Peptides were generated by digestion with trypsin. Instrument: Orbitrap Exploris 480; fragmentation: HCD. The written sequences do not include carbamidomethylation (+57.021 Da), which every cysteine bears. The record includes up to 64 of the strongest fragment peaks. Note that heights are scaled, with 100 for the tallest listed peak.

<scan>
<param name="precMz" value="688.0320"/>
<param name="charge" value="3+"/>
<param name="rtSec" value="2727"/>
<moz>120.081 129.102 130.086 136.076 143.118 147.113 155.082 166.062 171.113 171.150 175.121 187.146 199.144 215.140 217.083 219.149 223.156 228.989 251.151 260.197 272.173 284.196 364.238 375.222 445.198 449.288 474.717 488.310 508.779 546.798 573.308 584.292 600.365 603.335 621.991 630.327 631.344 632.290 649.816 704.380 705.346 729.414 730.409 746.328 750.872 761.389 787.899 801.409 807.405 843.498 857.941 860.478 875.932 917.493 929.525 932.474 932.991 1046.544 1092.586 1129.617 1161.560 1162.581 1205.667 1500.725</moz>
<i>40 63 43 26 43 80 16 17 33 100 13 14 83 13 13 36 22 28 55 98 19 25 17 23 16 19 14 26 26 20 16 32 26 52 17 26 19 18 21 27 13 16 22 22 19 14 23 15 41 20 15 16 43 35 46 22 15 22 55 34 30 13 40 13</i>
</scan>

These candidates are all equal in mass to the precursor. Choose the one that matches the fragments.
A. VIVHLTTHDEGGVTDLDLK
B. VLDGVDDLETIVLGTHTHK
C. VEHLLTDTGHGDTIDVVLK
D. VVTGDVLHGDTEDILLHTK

Choose A, VIVHLTTHDEGGVTDLDLK.

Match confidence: good
Annotation: 129.102 = y1-H2O, 130.086 = y1-NH3, 147.113 = y1, 260.197 = y2, 375.222 = y3, 449.288 = b4, 488.310 = y4, 508.779 = b9++, 573.308 = b10++, 584.292 = y16+++, 603.335 = y5, 630.327 = b12++, 649.816 = y12++, 704.380 = y6, 750.872 = y14++, 787.899 = b15++, 807.405 = y15++, 860.478 = y8, 875.932 = y16++, 917.493 = y9, 1046.544 = y10, 1161.560 = y11, 1500.725 = y14